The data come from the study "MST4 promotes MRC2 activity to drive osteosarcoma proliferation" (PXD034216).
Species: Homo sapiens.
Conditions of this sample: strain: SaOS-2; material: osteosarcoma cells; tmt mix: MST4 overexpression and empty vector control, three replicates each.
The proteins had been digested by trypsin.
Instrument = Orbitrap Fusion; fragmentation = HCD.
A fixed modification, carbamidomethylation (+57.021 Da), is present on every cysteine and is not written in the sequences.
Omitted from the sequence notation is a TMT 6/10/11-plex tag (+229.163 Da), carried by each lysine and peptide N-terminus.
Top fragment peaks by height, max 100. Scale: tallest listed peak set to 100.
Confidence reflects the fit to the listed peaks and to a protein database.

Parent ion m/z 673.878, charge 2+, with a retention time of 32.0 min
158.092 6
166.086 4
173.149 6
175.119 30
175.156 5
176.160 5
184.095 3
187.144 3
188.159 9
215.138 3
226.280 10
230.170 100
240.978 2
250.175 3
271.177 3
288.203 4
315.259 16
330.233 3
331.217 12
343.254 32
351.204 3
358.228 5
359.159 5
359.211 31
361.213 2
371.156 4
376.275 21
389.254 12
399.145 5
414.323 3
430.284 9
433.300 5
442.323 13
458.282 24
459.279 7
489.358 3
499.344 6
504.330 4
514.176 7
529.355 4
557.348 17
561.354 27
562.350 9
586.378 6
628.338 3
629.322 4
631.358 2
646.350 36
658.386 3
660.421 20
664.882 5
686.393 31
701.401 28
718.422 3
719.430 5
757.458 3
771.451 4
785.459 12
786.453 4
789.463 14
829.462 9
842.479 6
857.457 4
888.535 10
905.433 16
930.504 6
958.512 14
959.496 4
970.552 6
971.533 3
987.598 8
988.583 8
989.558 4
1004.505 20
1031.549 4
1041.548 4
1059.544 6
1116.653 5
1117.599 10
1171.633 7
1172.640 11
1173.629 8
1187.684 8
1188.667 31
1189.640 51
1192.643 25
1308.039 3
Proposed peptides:
1. LVGSDQETLR (99%)
Molecular formula: C54[13C]4H100N15[15N]O20 | Calculated mass: 1345.7404 Da | Backbone bonds with an ion: 9 of 9 | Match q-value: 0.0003 | From protein: Mitochondrial adenyl nucleotide antiporter SLC25A25 (SLC25A25, Q6KCM7) | Organism: Homo sapiens
Matched peaks: y1-NH3 158.092, y1 175.119, tag ion 230.170, y2-NH3 271.177, y2 288.203, a1 315.259, b1 343.254, y3 389.254, a2 414.323, b2 442.323, b3 499.344, b4 586.378, y5-H2O 628.338, y5-NH3 629.322, y5 646.350, prec-H2O^2 664.882, b5 701.401, b6 829.462, y8 905.433, a7 930.504, b7 958.512, y9 1004.505, b8-H2O 1041.548, b8 1059.544, b9 1172.640